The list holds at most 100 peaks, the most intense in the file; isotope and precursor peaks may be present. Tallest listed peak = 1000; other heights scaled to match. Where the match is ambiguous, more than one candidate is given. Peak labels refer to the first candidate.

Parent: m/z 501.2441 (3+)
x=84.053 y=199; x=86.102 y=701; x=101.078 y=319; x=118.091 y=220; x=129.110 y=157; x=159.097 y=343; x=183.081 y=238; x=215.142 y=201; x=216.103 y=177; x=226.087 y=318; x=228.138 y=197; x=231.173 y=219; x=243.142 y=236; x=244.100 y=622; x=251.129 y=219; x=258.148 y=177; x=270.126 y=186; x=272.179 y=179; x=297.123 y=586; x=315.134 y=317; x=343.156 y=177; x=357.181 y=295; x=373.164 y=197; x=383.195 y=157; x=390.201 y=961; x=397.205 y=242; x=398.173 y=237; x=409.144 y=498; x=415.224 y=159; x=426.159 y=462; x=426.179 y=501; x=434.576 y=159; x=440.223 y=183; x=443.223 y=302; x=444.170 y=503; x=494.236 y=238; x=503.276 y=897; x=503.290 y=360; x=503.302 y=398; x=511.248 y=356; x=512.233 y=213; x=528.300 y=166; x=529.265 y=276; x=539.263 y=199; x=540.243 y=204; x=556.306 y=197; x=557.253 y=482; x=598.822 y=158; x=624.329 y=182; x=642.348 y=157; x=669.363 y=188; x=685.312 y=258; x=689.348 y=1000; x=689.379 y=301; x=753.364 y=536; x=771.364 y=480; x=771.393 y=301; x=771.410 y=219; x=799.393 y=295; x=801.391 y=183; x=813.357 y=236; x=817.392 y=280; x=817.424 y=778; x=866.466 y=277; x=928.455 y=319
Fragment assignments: 390.201 (y(3)), 503.276 (y(4)), 689.348 (y(5)), 817.424 (y(6)), 315.134 (b(3)), 444.170 (b(4)), 557.253 (b(5)), 685.312 (b(6)), 813.357 (b(7)), 258.148 (y(2)-H2O), 373.164 (y(3)-NH3), 243.142 (y(4)-H2O^2+), 799.393 (y(6)-H2O), 928.455 (y(7)-NH3), 297.123 (b(3)-H2O), 426.159 (b(4)-H2O)
Peptide matches:
1) EANELQQWINEK, 99%
PTMs: none | Share of listed intensity explained: 37% | Cleavages seen: 7 of 11 | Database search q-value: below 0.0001 | From protein: Spectrin alpha chain, non-erythrocytic 1 (SPTAN1, Q13813) | Position in protein: 1099-1110

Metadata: The origin of the sample is Homo sapiens. Experimental condition: strain: induced pluripotent stem cell line 606A1, passage 46; material: cell lysate. Digestion protease: trypsin. Data acquired on TripleTOF 5600.